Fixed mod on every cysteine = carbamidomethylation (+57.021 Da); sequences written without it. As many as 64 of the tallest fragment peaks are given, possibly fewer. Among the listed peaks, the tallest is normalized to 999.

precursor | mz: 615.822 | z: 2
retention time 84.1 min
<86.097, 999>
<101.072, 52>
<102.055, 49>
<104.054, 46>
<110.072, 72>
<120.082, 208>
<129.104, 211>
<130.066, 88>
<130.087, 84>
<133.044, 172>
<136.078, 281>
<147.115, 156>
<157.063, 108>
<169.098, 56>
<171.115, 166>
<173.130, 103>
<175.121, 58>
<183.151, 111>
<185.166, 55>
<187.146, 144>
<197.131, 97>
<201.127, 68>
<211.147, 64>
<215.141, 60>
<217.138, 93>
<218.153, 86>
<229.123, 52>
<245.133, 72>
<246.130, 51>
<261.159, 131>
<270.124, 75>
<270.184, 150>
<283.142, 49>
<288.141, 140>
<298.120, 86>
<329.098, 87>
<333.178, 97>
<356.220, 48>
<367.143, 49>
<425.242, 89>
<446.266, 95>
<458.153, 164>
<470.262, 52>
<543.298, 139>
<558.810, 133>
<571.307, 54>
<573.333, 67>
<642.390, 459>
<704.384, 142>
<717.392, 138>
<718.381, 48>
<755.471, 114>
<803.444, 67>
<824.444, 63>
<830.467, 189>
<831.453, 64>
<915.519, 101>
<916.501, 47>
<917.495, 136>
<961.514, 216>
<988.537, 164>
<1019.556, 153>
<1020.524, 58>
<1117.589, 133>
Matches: {"EWCLPVIDAK": "almost certain, 99%"}
Theoretical neutral mass: 1229.6114 Da; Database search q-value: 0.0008; Protein: Coatomer subunit delta (ARCN1, P48444); Location: 439-448; Species: Homo sapiens; Precursor neutral mass: 1229.629 Da; Cleavage: one end was not made by the enzyme
Peak annotations:
m/z 86.097: immonium L/I
m/z 102.055: a1+
m/z 129.104: y1-H2O+
m/z 130.087: y1-NH3+
m/z 133.044: immonium C(cam)
m/z 147.115: y1+
m/z 201.127: y2-NH3+
m/z 218.153: y2+
m/z 288.141: a2+
m/z 298.120: b2-H2O+
m/z 333.178: y3+
m/z 425.242: int PVID
m/z 446.266: y4+
m/z 458.153: b3-H2O+
m/z 642.390: y6+
m/z 755.471: y7+
m/z 915.519: y8+

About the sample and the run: Source species: Homo sapiens. Recorded for this sample: strain: HK-2; material: cells; treatment: sodium oxalate. enzyme=trypsin. Measured on Q Exactive (HCD).